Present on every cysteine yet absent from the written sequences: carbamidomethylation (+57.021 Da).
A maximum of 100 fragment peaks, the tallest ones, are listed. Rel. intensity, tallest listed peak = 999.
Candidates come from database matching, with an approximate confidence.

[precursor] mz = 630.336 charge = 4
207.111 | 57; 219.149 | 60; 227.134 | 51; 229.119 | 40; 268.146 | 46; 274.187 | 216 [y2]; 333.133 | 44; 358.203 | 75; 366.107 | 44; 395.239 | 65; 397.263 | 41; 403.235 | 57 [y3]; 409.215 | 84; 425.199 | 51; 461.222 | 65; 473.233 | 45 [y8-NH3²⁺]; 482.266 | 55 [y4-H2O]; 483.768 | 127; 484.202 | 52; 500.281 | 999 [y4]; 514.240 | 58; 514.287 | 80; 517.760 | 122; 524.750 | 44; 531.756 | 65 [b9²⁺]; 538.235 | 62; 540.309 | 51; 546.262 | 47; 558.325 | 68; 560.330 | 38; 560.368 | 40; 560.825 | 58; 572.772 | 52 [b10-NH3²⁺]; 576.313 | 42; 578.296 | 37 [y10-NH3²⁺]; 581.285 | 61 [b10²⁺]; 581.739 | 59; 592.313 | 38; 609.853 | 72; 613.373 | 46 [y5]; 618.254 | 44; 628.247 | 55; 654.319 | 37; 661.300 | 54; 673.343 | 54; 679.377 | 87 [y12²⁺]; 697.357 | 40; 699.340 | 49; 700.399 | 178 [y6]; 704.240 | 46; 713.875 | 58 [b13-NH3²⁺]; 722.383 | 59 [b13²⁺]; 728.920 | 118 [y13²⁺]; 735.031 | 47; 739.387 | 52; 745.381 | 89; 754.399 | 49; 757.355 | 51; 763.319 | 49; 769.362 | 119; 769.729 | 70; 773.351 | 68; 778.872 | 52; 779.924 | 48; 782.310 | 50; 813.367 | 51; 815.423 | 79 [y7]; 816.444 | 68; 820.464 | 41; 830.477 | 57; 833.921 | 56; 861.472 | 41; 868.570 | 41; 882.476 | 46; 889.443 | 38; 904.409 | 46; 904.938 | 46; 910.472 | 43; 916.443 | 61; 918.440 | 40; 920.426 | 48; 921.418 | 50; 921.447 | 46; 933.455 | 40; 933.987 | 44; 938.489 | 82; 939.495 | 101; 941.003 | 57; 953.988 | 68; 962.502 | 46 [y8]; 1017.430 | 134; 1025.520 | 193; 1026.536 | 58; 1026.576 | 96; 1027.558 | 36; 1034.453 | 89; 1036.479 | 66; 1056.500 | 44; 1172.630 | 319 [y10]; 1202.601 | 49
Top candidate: LVDKEENSFVGKPLFDSLPEVR - 99%
Modifications: none; Calculated mass: 2517.3115 Da; Explained intensity: 35%; From protein: histidine kinase (Fjoh_4842, A5FAC0); Location: 465-486; Species: Flavobacterium johnsoniae; Neutral mass: 2517.315 Da

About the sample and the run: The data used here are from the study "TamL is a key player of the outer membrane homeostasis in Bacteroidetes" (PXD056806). The sample under study is from Flavobacterium johnsoniae. The sample: medium: CYE medium. The peptides come from proteins digested with trypsin. Mass spectrometer: timsTOF Pro.